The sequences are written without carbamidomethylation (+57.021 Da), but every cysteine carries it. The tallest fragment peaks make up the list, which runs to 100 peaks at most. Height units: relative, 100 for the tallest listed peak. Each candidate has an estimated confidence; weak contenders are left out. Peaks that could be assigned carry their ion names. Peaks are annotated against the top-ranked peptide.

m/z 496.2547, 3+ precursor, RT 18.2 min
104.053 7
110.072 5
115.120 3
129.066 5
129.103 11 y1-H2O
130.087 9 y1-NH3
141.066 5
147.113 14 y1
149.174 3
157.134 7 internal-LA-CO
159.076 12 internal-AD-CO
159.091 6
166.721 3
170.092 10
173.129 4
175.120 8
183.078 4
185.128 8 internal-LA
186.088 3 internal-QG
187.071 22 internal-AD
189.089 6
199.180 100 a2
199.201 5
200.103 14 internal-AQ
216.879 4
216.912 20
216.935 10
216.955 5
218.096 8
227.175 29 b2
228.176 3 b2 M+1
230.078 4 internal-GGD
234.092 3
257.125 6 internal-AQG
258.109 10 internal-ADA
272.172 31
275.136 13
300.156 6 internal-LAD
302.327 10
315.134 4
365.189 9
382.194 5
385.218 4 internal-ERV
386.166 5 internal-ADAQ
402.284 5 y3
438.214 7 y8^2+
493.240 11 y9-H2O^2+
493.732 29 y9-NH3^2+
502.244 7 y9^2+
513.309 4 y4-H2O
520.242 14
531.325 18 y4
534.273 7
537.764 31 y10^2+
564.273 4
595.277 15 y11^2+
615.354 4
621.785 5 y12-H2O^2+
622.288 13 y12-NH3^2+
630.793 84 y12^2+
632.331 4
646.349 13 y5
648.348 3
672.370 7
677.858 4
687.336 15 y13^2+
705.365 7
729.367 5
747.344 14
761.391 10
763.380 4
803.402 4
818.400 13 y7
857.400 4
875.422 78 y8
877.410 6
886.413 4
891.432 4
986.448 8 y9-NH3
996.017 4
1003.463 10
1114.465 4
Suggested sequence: LLADAQGGDDERVK
Match confidence: 99%
Elemental formula: C61H103N19O24; Theoretical neutral mass: 1485.7423 Da; Precursor error: -0.0 ppm; Order not shown by the fragments: G8-D9, R12-V13

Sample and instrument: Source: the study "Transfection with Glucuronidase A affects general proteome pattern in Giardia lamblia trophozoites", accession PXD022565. The biological source of the sample is Giardia duodenalis assemblage B. Sample details: strain: WBC6; material: trophozoites; genotype: wild type (untransfected); medium: modified TYI-S-33. Protein cleavage by trypsin. Spectra from Q Exactive HF, fragmentation method HCD.